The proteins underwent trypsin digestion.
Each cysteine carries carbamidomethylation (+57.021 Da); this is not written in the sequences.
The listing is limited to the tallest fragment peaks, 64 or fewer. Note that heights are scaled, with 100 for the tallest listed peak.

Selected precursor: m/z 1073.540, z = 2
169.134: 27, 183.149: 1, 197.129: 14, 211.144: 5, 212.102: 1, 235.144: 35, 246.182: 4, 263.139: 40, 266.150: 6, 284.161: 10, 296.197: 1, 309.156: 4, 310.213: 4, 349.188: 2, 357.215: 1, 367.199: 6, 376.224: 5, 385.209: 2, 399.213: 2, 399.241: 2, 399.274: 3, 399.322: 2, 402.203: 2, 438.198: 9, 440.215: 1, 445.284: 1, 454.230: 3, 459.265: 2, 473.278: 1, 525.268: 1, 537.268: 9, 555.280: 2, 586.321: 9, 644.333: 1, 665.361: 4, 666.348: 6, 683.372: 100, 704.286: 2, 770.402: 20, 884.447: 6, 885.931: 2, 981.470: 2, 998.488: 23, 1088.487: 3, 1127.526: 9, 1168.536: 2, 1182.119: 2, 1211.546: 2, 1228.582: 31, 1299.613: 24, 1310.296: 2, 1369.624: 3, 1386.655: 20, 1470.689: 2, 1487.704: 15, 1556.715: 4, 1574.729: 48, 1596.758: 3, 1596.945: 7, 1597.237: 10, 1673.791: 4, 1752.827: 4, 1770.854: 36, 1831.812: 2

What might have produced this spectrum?
VYLPVSTSATENNSPPNEVK
Match probability: 99%
Could also be: nothing close

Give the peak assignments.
{"y2": 246.182, "y5": 586.321, "y6": 683.372, "y7": 770.402, "y8": 884.447, "y9": 998.488, "y10": 1127.526, "y11": 1228.582, "y12": 1299.613, "y13": 1386.655, "y14": 1487.704, "y15": 1574.729, "y16": 1673.791, "y17": 1770.854, "y17^2": 885.931, "b2": 263.139, "b3": 376.224, "b4": 473.278, "y3-H2O": 357.215, "y6-H2O": 665.361, "y6-NH3": 666.348, "y9-NH3": 981.470, "y11-NH3": 1211.546, "y13-NH3": 1369.624, "y15-H2O": 1556.715, "y17-H2O": 1752.827, "a2": 235.144, "a4": 445.284, "int PV-CO": 169.134, "int LP-CO": 183.149, "int PV": 197.129, "int LP": 211.144, "int PN": 212.102, "int PVS-H2O": 266.150, "int PVS": 284.161, "int PPN": 309.156, "int LPV": 310.213, "int PVST": 385.209, "int PPNE": 438.198, "int PNEV": 440.215, "int PPNEV": 537.268}

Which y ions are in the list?
y2, y5, y6, y7, y8, y9, y10, y11, y12, y13, y14, y15, y16 and y17.